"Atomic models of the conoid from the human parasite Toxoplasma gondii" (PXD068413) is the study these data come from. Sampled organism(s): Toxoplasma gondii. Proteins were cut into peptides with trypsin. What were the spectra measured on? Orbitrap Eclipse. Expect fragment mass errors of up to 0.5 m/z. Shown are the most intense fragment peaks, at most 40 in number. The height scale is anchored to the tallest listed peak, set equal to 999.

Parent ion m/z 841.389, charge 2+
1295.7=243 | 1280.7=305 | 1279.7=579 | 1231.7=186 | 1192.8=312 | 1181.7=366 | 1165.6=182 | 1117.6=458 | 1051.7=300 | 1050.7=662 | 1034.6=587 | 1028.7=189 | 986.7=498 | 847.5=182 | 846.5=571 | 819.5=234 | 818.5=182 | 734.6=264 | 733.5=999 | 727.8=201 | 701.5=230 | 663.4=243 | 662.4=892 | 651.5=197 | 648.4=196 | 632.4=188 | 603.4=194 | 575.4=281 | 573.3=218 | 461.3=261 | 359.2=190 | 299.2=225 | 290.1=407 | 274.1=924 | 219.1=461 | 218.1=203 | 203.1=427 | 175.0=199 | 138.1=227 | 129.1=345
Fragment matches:
218.1	y(2)
461.3	y(4)
575.4	y(5)
662.4	y(6)
733.5	y(7)
846.5	y(8)
1050.7	y(10)
1181.7	y(11)
1295.7	y(12)
648.4	y(12)++
203.1	b(2)
274.1	b(3)
632.4	b(6)
818.5	b(8)-H2O
819.5	b(8)-NH3
175.0	a(2)
359.2	a(4)
663.4	y(6) 13C
734.6	y(7) 13C
847.5	y(8) 13C
1051.7	y(10) 13C
Proposed peptide: AMALNMGM[+15.9949]LASNDQAK
Confidence: 40%
Next best: AM[+15.9949]ALNMGMLASNDQAK, 35%; AMALNM[+15.9949]GMLASNDQAK, 25%
The peaks do not settle the modification site.
From protein: 2-oxoglutarate/malate translocase OMT (OMT, A0A125YNC4)
Measured neutral mass: 1680.763 Da